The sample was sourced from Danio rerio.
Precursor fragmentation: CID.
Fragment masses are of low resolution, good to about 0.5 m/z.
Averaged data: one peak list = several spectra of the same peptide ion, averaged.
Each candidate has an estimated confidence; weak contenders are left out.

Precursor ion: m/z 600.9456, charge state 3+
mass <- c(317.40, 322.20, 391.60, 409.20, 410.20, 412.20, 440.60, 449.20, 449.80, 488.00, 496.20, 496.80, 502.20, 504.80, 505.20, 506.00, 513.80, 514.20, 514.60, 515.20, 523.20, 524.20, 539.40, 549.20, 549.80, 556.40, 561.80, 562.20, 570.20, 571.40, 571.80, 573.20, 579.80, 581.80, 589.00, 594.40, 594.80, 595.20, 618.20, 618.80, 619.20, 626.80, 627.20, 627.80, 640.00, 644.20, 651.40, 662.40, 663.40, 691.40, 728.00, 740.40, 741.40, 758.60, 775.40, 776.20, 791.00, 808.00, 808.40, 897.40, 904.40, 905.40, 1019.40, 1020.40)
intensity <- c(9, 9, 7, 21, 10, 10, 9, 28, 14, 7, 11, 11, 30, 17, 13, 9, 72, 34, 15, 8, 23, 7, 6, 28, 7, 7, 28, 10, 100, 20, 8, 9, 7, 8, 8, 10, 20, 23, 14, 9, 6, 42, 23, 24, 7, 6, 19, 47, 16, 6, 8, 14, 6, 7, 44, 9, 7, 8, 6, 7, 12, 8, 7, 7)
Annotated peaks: y2 (322.20) | y3 (409.20) | y4 (523.20) | y5 (651.40) | y6^2 (391.60) | y7 (897.40) | y7^2 (449.20) | y8^2 (513.80) | y9^2 (570.20) | y10^2 (626.80) | y13^2 (808.00) | b5 (549.20) | b6 (662.40) | b7 (775.40) | b8 (904.40) | b9 (1019.40) | b11^2 (640.00) | b13^2 (740.40) | b6-H2O (644.20) | p-H2O^3 (595.20) | y4 isotope (524.20) | b6 isotope (663.40) | b8 isotope (905.40)
Likeliest peptide: ADYAQLLEDMQNSFR (prob. 0.99)
Elemental formula: C77H117N21O27S
Matched intensity: 53%
Residues the ladder does not order: A1-D2, Y3-Q5, F14-R15